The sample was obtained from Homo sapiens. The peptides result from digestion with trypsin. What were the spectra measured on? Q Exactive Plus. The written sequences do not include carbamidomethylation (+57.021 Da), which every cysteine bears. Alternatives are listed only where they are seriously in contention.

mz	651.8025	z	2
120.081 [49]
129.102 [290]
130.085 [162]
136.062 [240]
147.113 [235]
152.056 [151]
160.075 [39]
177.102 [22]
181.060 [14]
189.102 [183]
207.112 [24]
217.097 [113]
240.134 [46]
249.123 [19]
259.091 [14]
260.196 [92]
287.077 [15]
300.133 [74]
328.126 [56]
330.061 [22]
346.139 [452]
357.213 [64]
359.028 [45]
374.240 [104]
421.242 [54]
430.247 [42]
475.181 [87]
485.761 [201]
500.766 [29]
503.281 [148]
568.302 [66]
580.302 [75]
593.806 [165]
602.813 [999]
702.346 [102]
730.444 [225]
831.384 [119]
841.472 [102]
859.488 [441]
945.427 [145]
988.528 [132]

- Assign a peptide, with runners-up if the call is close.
  1. S(ph)FEEKVENLK: 99%

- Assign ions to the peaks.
  120.08 [imm(F)]; 129.10 [y1-H2O]; 130.09 [y1-NH3]; 147.11 [y1]; 217.10 [b2-H3PO4]; 259.09 [EE internal]; 260.20 [y2]; 287.08 [a2]; 346.14 [b3-H3PO4]; 357.21 [y3-NH3]; 374.24 [y3]; 421.24 [y7-H2O++]; 430.25 [y7++]; 475.18 [b4-H3PO4]; 485.76 [y8-H2O++]; 503.28 [y4]; 568.30 [y9++]; 602.81 [p-H3PO4++]; 702.35 [b6-H3PO4]; 730.44 [y6]; 831.38 [b7-H3PO4]; 841.47 [y7-H2O]; 859.49 [y7]; 945.43 [b8-H3PO4]; 988.53 [y8]

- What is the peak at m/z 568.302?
  What appears at m/z 568.302 is y9++, namely the last 9 residues (FEEKVENLK), charge 2+.

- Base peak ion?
  At m/z 602.813 the ion is p-H3PO4++, which denotes the whole peptide after loss of phosphoric acid.

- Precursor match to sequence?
  Calculation gives m/z 651.8025, hence an error of 0.0 ppm.

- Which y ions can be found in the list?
  y1, y2, y3, y4, y6, y7, y8 and y9.